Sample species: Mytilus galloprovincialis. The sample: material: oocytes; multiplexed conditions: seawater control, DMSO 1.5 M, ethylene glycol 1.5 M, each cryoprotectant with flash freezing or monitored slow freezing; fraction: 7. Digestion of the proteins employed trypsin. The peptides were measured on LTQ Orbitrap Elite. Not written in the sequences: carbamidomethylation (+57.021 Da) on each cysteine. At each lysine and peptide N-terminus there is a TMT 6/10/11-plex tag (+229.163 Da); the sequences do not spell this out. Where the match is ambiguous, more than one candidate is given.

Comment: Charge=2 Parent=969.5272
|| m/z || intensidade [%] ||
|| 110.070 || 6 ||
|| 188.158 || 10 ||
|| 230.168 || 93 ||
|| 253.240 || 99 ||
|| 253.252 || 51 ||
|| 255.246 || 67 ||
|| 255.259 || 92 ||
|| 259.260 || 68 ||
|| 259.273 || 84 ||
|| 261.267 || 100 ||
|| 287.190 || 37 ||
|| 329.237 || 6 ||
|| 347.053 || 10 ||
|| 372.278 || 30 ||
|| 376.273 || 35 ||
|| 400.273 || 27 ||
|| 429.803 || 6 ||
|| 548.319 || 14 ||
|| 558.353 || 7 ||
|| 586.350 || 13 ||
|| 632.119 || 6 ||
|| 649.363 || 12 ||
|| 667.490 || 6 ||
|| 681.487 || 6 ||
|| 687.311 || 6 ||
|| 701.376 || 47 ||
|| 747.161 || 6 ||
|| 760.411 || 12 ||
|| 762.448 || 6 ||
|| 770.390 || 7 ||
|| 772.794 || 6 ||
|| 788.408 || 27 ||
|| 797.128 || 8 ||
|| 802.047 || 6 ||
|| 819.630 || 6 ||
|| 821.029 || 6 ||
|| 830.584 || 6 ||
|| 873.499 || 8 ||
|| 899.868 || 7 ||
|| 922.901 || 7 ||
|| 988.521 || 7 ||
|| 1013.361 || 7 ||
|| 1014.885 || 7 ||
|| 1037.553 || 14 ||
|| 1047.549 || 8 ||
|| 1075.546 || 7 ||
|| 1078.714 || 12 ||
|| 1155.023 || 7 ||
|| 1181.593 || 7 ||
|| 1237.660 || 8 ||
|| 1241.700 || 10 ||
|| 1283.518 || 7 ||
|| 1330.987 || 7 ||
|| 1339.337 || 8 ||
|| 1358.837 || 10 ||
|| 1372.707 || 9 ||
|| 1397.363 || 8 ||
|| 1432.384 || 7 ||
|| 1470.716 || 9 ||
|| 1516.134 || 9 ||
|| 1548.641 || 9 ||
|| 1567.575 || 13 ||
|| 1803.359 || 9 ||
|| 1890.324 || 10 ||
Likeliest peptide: GLWDSISSTLTGDK, 99%
Share of listed intensity explained: 33%; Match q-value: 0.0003; Neutral mass: 1937.040 Da; Stretches of unproven order: G12-D13
Annotated peaks: 376.273 = y(1) | 548.319 = y(3) | 649.363 = y(4) | 762.448 = y(5) | 1037.553 = y(8) | 1237.660 = y(10) | 287.190 = b(1) | 400.273 = b(2) | 586.350 = b(3) | 701.376 = b(4) | 788.408 = b(5) | 988.521 = b(7) | 1075.546 = b(8) | 770.390 = b(5)-H2O | 1372.707 = b(11)-H2O | 372.278 = a(2) | 558.353 = a(3) | 760.411 = a(5) | 230.168 = intact tag